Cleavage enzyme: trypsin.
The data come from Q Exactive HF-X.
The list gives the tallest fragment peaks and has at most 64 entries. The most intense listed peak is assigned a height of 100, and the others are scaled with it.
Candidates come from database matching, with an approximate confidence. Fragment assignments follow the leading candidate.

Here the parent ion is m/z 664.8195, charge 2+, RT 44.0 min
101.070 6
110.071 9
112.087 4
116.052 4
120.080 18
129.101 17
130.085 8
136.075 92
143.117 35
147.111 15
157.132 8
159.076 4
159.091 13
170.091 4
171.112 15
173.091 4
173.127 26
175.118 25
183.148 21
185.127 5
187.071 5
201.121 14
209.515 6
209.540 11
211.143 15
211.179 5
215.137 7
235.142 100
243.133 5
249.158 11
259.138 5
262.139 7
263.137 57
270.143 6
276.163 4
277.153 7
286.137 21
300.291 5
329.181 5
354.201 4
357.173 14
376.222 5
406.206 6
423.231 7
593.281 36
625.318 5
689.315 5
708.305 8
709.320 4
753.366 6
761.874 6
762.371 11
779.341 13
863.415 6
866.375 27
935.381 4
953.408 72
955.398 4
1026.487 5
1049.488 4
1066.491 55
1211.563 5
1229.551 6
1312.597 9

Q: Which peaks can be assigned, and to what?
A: a2 = 235.142 | immonium Y = 136.075 | y8 = 953.408 | b2 = 263.137 | y9 = 1066.491 | y4 = 593.281 | y7 = 866.375 | internal LS-CO = 173.127 | y1 = 175.118 | internal LS = 201.121 | immonium W = 159.091 | y6 = 779.341 | internal YL-CO = 249.158 | y5 = 708.305 | internal YL = 277.153 | y10 = 1229.551 | internal AD = 187.071 | y2-NH3 = 259.138 | b3 = 376.222 | internal SA = 159.076 | immonium R-NH3 = 112.087 | y2 = 276.163

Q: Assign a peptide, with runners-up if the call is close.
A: VYLSSADWMTR (secure, 99%)
Apparently also in the isolation window: GIDALPLTGQYTHYSLDK/3 at m/z 664.68, with y1 = 147.111 | b2 = 171.112 | y2 = 262.139 | b3 = 286.137 | b4 = 357.173 | y5 = 625.318 | y6 = 762.371 | y7 = 863.415 | y8 = 1026.487 | y10 = 1211.563 | y11 = 1312.597